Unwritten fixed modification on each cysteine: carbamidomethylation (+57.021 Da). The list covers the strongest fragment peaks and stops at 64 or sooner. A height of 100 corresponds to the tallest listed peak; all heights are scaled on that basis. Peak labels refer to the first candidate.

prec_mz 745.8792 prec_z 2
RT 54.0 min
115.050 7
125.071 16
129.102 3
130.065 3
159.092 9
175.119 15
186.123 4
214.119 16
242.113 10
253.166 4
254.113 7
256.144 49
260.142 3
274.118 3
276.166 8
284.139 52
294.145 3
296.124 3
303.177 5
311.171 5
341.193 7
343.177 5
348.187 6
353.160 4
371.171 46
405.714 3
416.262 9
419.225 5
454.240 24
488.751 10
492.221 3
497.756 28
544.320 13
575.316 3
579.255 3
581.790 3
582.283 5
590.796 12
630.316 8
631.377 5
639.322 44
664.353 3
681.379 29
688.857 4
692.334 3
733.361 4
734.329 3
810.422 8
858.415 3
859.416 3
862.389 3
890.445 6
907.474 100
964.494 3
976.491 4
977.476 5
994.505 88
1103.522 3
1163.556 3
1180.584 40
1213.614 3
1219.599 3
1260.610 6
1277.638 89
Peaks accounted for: 175.119 [y1 +R], 303.177 [y2 +Q], 416.262 [y3 +L], 544.320 [y4 +Q], 681.379 [y5 +H], 810.422 [y6 +E], 405.714 [y6(2+)], 907.474 [y7 +P], 454.240 [y7(2+)], 994.505 [y8 +S], 497.756 [y8(2+)], 1180.584 [y9 +W], 590.796 [y9(2+)], 1277.638 [y10 +P], 639.322 [y10(2+)], 688.857 [y11(2+) +V], 115.050 [b1 +[Carbamyl]-A], 214.119 [b2 +V], 311.171 [b3 +P], 664.353 [y5-NH3], 890.445 [y7-NH3], 976.491 [y8-H2O], 977.476 [y8-NH3], 488.751 [y8-H2O(2+)], 1163.556 [y9-NH3], 581.790 [y9-H2O(2+)], 582.283 [y9-NH3(2+)], 1260.610 [y10-NH3], 630.316 [y10-H2O(2+)], 186.123 [a2], 256.144 [internal PW-CO], 274.118 [internal WS], 284.139 [internal PW], 353.160 [internal PWS-H2O], 371.171 [internal PWS], 492.221 [internal PEHQ], 733.361 [internal PEHQLQ], 734.329 [internal PWSPEH], 159.092 [W immonium]
Proposed peptides:
1. [Carbamyl]-AVPWSPEHQLQR	firm, 99%
Mods: carbamylation on the N-terminus | Share of listed intensity explained: 86% | Bonds covered: 11 of 11 | Protein match: Amine oxidase [copper-containing] 3 (AOC3, Q16853)

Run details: The sample material stems from Homo sapiens. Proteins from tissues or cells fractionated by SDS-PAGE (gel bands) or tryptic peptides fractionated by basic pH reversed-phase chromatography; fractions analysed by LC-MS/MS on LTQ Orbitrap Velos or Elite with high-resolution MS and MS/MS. The sample: clinical group: histologically normal; time: adult; material: urinary bladder; extract: basic reversed-phase peptide fractionation; method: basic reversed-phase fractionation, LTQ Orbitrap Elite; fraction: 12. The peptide ions were fragmented by HCD.